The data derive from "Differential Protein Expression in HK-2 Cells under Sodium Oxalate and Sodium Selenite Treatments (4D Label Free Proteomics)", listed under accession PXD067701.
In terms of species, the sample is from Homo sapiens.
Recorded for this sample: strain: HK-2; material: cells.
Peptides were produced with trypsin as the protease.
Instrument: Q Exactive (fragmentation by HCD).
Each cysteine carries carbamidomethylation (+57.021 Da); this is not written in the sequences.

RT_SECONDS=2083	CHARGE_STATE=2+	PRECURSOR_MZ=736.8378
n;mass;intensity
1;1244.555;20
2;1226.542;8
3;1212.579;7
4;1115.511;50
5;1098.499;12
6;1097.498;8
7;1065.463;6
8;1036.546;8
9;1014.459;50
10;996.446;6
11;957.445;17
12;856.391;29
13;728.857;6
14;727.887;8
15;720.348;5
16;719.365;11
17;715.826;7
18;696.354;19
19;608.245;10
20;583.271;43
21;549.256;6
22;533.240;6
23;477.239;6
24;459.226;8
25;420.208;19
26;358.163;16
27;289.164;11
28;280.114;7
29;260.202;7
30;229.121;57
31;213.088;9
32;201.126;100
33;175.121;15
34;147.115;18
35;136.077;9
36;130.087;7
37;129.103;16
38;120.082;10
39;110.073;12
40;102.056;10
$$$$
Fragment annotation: y1 (175.12), y2 (289.16), y3 (420.21), y4 (583.27), y5 (696.35), y6 (856.39), y7 (957.45), y8 (1014.46), y9 (1115.51), y10 (1244.56), b2 (229.12), b3 (358.16), y8-H2O (996.45), y9-H2O (1097.50), y9-H2O^2+ (549.26), y10-H2O (1226.54), a2 (201.13), immonium E (102.06), immonium Y (136.08)
Possible peptides:
- DLETGTCIYMNR: 99%
Modifications: only the fixed ones
Chemical formula: C60H97N17O22S2
Error: +11.9 ppm
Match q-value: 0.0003
Organism: Homo sapiens
Observed mass: 1471.661 Da
Peptide ends: one end was not made by the enzyme
Stretches of unproven order: D1-L2